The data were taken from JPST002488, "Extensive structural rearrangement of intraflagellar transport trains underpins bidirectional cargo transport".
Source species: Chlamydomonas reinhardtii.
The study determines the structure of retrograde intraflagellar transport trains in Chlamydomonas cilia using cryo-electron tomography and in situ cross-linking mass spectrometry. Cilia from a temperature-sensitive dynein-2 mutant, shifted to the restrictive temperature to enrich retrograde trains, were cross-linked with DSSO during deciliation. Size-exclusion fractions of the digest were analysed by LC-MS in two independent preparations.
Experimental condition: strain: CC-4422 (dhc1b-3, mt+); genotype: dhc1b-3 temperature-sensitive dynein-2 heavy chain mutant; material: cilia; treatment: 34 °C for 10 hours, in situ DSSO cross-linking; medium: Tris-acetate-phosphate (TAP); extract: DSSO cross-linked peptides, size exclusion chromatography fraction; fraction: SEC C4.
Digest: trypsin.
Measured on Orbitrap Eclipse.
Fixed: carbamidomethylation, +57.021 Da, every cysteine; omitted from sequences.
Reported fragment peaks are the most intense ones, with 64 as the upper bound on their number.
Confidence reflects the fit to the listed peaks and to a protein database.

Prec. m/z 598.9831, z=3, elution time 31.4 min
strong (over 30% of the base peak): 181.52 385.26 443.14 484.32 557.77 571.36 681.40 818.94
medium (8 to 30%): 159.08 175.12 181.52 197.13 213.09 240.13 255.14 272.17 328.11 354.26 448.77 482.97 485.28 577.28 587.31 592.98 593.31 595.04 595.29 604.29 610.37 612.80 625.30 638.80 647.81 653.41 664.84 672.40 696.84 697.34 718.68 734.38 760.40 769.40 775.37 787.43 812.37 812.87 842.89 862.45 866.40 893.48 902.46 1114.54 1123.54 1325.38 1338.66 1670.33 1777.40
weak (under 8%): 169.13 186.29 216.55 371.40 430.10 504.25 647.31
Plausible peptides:
- ASVARPVPDDDTSVLPR [firm, 99%]
Molecular formula: C76H127N23O27 | Matched intensity: 65% | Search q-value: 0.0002 | Protein: EF-hand domain-containing protein (CHLRE_09g413950v5, A0A2K3DFU4) | Position in protein: 2366-2382 | Neutral mass: 1793.927 Da | Residues the ladder does not order: A4-R5, P6-V7, P8-D9
Ion assignments: {"b7": 681.40, "y5": 571.36, "y3": 385.26, "y4": 484.32, "y15++": 818.94, "y10++": 557.77, "int. PDDD": 443.14, "y14++": 769.40, "y2": 272.17, "a7": 653.41, "y6": 672.40, "b5": 485.28, "b11": 1123.54, "int. PDD": 328.11, "prec-NH3+++": 593.31, "y16++": 862.45, "b12++": 612.80, "b2": 159.08, "b14-H2O++ isotope": 697.34, "y7": 787.43, "y2-NH3": 255.14, "b14-H2O++": 696.84, "b9": 893.48, "y10": 1114.54, "int. PD": 213.09, "y1": 175.12, "int. PV": 197.13, "b3-H2O": 240.13, "y8": 902.46, "y14-H2O++": 760.40, "prec-H2O+++": 592.98, "int. PV-CO": 169.13, "b13-H2O++": 647.31}